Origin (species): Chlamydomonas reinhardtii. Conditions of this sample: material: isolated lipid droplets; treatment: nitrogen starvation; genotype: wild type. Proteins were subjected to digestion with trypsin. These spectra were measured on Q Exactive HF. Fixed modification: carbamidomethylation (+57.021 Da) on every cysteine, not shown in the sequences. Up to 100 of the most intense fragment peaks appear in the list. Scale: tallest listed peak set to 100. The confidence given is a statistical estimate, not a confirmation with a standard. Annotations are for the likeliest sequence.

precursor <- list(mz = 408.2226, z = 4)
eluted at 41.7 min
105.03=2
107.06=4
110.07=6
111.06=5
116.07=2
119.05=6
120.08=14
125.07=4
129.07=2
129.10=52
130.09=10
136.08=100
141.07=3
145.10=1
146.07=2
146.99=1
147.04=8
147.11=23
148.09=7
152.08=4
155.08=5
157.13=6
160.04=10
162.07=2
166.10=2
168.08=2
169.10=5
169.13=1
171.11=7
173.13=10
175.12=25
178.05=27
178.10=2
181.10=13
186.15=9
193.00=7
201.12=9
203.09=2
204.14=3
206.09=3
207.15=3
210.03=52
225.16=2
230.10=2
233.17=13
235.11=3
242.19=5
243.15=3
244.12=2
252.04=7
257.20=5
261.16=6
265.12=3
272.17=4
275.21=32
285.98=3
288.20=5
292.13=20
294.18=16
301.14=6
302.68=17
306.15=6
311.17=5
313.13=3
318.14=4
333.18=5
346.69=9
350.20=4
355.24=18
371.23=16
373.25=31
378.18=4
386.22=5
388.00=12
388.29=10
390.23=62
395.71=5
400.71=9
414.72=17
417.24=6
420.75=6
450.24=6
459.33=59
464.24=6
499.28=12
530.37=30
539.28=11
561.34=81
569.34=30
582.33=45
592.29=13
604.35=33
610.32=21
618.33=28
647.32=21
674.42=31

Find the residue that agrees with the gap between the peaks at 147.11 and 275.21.
The residue matching the gap of 128.10 is lysine (K), residue mass 128.09.

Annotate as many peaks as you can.
147.11 y1, 275.21 y2, 388.29 y3, 459.33 y4, 530.37 y5, 292.13 b2, 604.35 b5, 302.68 b5(2+), 395.71 b7(2+), 129.10 y1-18, 130.09 y1-17, 257.20 y2-18, 306.15 internal-YAA, 136.08 Y immonium

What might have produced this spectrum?
YQAKLDAM[Oxidation]YAAIKK (confidence 99%)

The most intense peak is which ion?
m/z 136.08 is labelled Y immonium, which refers to the immonium ion of tyrosine.